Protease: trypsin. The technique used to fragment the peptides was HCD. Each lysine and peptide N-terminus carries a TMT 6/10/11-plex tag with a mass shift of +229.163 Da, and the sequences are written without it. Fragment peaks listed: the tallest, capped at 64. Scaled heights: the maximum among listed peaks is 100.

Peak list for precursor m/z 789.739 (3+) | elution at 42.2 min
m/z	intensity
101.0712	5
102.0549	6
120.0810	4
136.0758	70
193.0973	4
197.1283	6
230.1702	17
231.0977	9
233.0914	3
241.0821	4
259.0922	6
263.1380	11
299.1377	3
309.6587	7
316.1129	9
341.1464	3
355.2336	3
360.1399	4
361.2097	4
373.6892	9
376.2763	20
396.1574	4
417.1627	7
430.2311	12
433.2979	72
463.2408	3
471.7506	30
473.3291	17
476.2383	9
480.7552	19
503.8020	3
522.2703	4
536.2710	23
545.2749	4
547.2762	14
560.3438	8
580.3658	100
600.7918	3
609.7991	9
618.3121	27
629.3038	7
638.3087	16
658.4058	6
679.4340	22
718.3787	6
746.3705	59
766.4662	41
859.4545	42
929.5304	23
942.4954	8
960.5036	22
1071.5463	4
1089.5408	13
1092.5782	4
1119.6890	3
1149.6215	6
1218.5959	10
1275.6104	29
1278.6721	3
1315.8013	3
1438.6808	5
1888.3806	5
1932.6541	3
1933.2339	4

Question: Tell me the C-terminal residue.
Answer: That is lysine (K).

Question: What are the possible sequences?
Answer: MDAAQLTEEGYYSVFGK
Confidence: 99%
Alternative assignments: none

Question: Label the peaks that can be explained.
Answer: imm(Q) 101.0712 | imm(E) 102.0549 | imm(F) 120.0810 | imm(Y) 136.0758 | cleaved tag 230.1702 | int. TE 231.0977 | int. EE-H2O 241.0821 | int. EE 259.0922 | int. EEG 316.1129 | int. TEE 360.1399 | b(1) 361.2097 | y(1) 376.2763 | int. TEEG 417.1627 | y(2) 433.2979 | b(2) 476.2383 | b(3) 547.2762 | y(3) 580.3658 | b(4) 618.3121 | y(4) 679.4340 | a(5) 718.3787 | b(5) 746.3705 | y(5) 766.4662 | b(6) 859.4545 | y(6) 929.5304 | b(7)-H2O 942.4954 | b(7) 960.5036 | b(8) 1089.5408 | y(8) 1149.6215 | b(9) 1218.5959 | b(10) 1275.6104 | b(11) 1438.6808